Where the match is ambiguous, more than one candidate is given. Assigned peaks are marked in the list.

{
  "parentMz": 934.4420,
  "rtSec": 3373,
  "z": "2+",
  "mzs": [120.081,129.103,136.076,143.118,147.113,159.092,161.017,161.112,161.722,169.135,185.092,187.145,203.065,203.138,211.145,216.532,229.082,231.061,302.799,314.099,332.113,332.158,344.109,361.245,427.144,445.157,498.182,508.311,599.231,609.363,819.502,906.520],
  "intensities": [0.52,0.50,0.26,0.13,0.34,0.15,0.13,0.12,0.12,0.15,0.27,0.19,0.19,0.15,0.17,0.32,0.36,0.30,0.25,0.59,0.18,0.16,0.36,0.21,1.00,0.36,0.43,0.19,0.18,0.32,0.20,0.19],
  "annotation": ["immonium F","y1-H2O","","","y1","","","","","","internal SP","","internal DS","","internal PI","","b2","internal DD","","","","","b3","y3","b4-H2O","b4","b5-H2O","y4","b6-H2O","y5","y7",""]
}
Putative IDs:
#1 (+42.01)-ADDTATTEDSPITFTIK [99%]
Chemical formula: C80H126N18O33 | Theoretical neutral mass: 1866.8735 Da | Precursor mass error: -2.2 ppm | Intensity explained: 66% | Bond coverage: 8 of 16 | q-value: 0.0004 | Order not shown by the fragments: A1-D2, A5-S10, P11-I12, T15-I16

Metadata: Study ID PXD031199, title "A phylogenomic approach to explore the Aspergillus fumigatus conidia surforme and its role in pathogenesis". Experimental condition: material: conidial surface peptides (trypsin shaving); medium: potato dextrose agar. Digestion was done with trypsin. Run on Q Exactive HF.